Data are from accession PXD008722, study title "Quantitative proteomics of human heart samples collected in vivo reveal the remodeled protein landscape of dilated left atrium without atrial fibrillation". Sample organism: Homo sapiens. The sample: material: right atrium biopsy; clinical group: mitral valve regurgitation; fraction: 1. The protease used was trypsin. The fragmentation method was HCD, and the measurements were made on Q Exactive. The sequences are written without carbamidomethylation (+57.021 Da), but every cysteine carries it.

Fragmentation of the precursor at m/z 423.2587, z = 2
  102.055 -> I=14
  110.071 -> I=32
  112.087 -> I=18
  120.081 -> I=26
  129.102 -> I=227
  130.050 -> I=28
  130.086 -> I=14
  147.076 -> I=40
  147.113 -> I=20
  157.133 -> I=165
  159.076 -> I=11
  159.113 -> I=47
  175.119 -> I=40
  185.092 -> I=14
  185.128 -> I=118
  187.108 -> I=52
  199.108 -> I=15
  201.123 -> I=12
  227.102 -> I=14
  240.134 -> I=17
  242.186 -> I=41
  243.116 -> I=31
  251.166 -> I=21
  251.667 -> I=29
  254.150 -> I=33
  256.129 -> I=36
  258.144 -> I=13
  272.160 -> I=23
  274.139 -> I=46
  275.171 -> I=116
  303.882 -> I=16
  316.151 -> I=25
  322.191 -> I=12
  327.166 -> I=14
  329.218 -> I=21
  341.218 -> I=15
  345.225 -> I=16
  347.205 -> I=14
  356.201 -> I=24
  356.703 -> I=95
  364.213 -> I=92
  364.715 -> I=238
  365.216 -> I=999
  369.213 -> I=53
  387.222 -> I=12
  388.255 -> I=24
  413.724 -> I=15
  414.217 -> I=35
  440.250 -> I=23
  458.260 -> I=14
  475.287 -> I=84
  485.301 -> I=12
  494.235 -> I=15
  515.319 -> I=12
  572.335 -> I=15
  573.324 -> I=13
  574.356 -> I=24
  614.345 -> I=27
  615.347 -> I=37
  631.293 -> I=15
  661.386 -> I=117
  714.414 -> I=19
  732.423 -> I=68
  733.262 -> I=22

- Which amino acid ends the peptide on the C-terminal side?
  Q = glutamine.

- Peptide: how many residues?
  Number of residues: 8.

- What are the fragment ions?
  y1 147.076, y2 275.171, y3 388.255, y4 475.287, y5 574.356, y6 661.386, y7 732.423, b2 185.128, b3 272.160, b5 458.260, y1-NH3 130.050, y2-NH3 258.144, y6-H2O^2 322.191, y7-H2O 714.414, b3-H2O 254.150, b5-H2O 440.250, b7-H2O^2 341.218, a2 157.133, internal-SVS-H2O 256.129, internal-SVS 274.139, internal-SLK 329.218, internal-SVSL 387.222

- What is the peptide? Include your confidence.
  LASVSLKQ (99%)